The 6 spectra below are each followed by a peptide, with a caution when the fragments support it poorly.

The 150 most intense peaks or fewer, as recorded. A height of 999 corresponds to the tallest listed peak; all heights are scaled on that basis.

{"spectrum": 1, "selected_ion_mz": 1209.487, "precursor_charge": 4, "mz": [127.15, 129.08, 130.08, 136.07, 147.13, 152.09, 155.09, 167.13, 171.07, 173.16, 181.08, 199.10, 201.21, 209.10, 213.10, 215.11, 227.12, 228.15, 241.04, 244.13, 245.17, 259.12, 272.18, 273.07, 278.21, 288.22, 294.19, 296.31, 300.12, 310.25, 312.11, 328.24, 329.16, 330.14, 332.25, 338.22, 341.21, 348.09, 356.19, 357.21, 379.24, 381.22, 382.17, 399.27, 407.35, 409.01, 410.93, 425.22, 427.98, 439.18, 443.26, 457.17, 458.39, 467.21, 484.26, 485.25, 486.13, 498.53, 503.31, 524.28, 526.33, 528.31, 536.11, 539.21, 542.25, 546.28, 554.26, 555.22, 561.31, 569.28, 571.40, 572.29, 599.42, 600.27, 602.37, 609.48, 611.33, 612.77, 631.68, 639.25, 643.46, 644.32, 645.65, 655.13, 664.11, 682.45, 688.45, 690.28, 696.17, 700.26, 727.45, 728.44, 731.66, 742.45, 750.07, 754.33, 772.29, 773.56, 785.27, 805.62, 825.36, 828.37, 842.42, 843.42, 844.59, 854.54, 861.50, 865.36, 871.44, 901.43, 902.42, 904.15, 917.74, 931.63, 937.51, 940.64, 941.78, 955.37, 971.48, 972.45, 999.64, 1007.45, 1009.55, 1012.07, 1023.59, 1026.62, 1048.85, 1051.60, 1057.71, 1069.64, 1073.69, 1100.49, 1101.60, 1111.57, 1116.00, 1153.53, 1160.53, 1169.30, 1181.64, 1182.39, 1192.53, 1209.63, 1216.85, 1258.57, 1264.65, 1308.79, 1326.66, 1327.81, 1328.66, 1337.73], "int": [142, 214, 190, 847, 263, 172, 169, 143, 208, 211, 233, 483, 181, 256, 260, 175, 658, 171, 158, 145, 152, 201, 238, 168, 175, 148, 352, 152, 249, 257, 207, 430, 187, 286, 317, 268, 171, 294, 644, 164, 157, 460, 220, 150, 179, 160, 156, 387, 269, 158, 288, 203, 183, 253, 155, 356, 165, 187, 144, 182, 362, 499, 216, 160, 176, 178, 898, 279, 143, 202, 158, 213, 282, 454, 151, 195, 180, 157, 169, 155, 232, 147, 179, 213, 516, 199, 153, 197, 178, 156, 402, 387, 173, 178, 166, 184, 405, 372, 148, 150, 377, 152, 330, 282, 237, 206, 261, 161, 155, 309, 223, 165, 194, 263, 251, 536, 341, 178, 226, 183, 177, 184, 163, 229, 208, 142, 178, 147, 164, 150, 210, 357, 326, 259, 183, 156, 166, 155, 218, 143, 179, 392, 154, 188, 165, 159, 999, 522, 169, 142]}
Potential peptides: unknown

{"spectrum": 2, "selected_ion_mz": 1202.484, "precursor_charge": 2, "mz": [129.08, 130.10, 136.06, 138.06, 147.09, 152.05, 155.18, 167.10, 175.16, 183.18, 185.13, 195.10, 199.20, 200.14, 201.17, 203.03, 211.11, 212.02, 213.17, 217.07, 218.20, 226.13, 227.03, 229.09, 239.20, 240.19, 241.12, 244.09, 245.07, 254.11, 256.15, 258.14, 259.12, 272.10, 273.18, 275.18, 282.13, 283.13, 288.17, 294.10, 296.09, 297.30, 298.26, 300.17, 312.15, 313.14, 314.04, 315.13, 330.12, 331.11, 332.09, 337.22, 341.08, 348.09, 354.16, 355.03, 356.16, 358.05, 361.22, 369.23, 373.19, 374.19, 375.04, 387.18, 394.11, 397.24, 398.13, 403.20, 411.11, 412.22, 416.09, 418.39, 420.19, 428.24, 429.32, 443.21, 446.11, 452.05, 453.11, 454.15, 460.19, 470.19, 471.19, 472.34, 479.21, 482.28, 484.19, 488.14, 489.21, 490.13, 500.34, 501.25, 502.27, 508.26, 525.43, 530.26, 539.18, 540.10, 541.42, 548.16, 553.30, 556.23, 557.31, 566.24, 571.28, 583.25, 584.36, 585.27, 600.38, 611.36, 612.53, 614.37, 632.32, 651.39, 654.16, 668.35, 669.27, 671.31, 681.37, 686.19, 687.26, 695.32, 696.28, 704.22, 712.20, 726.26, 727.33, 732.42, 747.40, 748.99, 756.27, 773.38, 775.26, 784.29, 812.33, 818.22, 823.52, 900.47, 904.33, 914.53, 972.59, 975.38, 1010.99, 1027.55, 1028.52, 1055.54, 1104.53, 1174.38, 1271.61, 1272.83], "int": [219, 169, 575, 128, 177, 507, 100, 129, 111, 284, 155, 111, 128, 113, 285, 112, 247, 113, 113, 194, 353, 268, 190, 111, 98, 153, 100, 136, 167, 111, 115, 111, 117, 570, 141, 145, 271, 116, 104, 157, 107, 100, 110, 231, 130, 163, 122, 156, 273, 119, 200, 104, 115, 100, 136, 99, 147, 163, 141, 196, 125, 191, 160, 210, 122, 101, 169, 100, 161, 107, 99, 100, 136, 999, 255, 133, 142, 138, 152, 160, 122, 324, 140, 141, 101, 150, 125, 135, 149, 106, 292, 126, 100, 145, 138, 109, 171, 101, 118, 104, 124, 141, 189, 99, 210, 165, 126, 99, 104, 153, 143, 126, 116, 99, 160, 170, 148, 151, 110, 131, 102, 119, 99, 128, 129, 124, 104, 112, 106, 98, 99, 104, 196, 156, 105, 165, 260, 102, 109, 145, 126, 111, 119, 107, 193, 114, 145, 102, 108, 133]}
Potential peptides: unidentified

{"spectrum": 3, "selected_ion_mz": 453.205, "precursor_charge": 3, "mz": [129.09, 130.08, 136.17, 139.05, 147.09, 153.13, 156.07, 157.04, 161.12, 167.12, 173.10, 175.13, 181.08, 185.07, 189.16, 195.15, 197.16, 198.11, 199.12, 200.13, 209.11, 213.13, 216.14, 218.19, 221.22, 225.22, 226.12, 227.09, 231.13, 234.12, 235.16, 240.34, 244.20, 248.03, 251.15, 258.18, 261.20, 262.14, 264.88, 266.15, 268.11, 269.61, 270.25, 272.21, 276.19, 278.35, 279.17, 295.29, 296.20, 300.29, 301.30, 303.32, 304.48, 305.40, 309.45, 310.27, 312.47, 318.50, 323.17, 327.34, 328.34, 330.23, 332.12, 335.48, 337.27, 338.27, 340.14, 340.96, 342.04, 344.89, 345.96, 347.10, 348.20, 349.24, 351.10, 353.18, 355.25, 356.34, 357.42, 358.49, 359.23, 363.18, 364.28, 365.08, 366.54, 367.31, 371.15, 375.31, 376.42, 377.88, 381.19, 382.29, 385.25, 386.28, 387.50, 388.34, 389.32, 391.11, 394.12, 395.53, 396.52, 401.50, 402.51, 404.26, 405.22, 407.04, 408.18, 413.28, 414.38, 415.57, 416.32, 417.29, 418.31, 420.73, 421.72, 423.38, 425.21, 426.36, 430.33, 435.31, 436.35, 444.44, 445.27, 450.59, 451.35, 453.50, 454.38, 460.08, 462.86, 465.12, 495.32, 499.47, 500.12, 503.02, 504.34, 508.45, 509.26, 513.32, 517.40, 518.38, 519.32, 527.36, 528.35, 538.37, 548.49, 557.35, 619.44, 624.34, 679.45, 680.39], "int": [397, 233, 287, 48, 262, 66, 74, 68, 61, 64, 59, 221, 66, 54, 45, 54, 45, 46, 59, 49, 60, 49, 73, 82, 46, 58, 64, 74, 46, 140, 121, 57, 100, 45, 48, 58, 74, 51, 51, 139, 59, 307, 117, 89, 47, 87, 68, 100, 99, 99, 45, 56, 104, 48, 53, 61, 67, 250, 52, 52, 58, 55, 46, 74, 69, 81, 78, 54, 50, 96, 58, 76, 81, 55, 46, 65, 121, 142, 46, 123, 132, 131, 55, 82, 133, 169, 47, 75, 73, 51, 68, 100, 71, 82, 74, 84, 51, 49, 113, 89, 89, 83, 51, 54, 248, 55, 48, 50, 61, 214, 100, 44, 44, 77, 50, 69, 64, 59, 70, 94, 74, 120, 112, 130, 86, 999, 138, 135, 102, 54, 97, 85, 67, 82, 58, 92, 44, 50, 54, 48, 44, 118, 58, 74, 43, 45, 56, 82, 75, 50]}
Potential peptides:
#1 SRS(+79.97)RS(+79.97)PPPVSK - 80%
#2 S(+79.97)RSRS(+79.97)PPPVSK - 15%
Protein: Serine/arginine-rich splicing factor 2 (Srsf2, Q62093) | Position in protein: 187-197
Marked peaks for the first candidate: 147.09 (y1); 234.12 (y2); 430.33 (y4); 527.36 (y5); 624.34 (y6); 244.20 (b2); 129.09 (y1-H2O)

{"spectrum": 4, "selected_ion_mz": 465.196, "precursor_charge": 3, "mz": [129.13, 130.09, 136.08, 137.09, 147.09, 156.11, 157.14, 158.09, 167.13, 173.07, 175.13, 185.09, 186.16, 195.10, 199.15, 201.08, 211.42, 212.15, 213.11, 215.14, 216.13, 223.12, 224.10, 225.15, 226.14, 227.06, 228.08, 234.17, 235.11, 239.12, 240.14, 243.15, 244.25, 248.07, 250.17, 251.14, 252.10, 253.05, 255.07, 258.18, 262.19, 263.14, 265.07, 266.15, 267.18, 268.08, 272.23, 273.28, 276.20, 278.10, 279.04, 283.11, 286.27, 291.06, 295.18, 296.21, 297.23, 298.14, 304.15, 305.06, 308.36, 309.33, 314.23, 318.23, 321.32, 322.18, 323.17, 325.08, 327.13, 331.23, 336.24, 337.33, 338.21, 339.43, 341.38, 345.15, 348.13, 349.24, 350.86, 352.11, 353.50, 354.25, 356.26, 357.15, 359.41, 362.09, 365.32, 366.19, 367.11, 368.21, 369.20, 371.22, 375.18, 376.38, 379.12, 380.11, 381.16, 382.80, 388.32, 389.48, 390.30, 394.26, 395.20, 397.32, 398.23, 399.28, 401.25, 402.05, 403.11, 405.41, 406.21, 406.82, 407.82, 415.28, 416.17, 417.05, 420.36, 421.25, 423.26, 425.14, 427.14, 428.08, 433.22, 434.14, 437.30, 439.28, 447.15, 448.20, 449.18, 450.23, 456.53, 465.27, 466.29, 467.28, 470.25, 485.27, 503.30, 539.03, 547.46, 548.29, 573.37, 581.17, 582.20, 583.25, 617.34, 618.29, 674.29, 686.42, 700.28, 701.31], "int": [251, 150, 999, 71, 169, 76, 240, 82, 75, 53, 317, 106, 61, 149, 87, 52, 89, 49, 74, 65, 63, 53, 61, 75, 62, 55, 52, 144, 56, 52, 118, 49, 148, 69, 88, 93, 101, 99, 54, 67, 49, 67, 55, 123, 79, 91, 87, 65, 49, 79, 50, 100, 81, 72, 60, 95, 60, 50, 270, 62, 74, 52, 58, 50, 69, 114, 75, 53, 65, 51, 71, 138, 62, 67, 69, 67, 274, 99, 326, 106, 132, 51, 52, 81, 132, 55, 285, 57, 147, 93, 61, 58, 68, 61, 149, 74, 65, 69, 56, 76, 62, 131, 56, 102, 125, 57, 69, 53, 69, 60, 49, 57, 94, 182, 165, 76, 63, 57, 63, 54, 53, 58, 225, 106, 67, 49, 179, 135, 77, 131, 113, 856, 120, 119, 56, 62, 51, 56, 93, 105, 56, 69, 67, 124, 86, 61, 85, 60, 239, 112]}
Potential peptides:
#1 ALHGAQT(+79.97)SDEER - 65%
#2 ALHGAQTS(+79.97)DEER - 35%
Protein: SRA stem-loop-interacting RNA-binding protein, mitochondrial (Slirp, Q9D8T7) | Position in protein: 98-109
Marked peaks for the first candidate: 175.13 (y1); 304.15 (y2); 433.22 (y3); 548.29 (y4); 185.09 (b2); 322.18 (b3); 379.12 (b4); 450.23 (b5); 157.14 (a2 or y1-H2O)

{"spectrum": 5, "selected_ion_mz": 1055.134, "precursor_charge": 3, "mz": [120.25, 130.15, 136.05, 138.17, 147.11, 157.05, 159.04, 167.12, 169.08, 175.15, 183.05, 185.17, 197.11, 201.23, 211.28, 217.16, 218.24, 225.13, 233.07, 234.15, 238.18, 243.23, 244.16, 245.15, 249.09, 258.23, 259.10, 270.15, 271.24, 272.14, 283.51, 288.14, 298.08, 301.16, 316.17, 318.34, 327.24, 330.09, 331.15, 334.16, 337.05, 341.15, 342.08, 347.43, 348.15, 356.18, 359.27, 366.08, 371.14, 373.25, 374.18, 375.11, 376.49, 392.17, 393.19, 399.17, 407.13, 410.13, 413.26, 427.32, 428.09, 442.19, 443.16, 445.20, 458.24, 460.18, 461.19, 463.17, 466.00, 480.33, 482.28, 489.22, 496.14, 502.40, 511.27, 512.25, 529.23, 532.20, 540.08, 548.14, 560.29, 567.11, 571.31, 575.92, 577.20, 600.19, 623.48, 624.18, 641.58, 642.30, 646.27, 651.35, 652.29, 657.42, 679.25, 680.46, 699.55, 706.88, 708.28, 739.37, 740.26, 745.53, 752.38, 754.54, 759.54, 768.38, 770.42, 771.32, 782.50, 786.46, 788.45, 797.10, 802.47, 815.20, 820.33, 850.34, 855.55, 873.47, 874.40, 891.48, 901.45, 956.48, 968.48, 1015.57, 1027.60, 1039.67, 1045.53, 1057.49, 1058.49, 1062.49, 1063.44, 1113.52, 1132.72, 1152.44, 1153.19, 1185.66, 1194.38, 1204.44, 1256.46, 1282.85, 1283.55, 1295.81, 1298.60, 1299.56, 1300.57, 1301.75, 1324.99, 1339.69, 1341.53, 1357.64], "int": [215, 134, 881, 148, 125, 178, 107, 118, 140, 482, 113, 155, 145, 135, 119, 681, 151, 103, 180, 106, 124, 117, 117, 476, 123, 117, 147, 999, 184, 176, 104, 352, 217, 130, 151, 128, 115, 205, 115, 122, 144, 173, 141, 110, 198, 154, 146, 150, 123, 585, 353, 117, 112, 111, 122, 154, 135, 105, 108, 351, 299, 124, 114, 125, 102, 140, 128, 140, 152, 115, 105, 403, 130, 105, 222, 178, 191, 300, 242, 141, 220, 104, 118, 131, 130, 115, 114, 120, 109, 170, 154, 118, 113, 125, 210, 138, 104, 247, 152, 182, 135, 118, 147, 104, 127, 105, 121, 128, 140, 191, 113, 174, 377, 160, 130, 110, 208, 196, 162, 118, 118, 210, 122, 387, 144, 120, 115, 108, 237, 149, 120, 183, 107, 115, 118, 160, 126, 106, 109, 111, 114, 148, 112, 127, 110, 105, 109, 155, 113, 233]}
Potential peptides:
#1 SSLFPFEDAFLDDSHGDQALSSGLS(+79.97)SPTR - 55%
#2 SSLFPFEDAFLDDSHGDQALS(+79.97)SGLSSPTR - 20%
#3 SSLFPFEDAFLDDSHGDQALSSGLSS(+79.97)PTR - 10%
#4 SSLFPFEDAFLDDSHGDQALSS(+79.97)GLSSPTR - 10%
Protein: Cytoplasmic polyadenylation element-binding protein 3 (Cpeb3, Q7TN99) | Position in protein: 419-447
Marked peaks for the first candidate: 175.15 (y1); 373.25 (y3); 460.18 (y4); 1283.55 (y12); 797.10 (y15 2+); 288.14 (b3); 532.20 (b5); 259.10 (y2-NH3); 356.18 (y3-NH3); 873.47 (y9-H3PO4); 1185.66 (y12-H3PO4); 1357.64 (y14-H3PO4); 270.15 (b3-H2O); 147.11 (a2); 157.05 (b2-H2O or y1-H2O); 786.46 (y8-H3PO4 or b14 2+)

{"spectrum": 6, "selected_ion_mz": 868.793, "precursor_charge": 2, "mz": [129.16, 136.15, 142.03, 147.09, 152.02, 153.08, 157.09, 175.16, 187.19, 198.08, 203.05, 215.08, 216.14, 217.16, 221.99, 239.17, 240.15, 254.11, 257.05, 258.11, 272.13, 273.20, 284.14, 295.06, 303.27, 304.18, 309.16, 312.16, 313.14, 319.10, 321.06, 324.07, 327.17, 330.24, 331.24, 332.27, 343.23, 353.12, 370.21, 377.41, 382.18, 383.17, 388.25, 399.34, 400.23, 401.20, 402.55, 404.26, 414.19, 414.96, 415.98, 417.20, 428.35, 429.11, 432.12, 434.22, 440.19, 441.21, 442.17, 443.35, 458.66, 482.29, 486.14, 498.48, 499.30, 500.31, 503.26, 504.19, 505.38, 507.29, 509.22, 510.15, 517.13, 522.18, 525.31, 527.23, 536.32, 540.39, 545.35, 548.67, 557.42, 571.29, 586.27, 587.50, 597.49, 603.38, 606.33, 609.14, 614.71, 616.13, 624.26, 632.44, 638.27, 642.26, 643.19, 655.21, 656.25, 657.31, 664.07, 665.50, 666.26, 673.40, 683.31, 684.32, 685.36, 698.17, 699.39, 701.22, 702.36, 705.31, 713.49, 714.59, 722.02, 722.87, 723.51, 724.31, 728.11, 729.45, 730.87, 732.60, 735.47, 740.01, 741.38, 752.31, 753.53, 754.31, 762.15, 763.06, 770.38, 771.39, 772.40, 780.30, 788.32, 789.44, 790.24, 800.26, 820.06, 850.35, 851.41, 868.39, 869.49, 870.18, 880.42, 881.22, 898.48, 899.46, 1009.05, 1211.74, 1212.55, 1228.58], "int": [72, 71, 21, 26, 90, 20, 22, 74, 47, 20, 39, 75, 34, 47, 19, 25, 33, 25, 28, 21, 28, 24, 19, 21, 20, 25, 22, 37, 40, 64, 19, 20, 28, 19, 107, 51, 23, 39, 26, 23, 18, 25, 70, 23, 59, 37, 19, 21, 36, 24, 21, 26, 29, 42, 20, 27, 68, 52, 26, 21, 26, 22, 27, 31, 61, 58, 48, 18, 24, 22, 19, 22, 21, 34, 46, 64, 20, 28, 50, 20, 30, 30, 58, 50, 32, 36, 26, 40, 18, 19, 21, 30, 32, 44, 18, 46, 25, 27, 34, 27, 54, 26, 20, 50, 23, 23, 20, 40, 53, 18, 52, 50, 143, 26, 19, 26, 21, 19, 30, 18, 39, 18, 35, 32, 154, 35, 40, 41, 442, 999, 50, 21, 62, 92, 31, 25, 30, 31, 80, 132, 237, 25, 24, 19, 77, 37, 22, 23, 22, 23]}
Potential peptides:
#1 ITDSQKS(+79.97)S(+79.97)EDS(+79.97)GSR - 80%
#2 ITDSQKS(+79.97)S(+79.97)EDSGS(+79.97)R - 15%
Protein: Rho GTPase-activating protein 21 (Arhgap21, Q6DFV3) | Position in protein: 902-915
Marked peaks for the first candidate: 175.16 (y1); 319.10 (y3); 486.14 (y4); 215.08 (b2); 417.20 (b4); 545.35 (b5); 673.40 (b6); 388.25 (y4-H3PO4); 503.26 (y5-H3PO4); 312.16 (b3-H2O); 527.23 (b5-H2O); 187.19 (a2); 504.19 (y5-H3PO4 isotope)

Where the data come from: The analysed material came from Mus musculus. Acquired on Orbitrap Fusion Lumos. Fragments were measured at unit resolution, so match them within 0.5 m/z.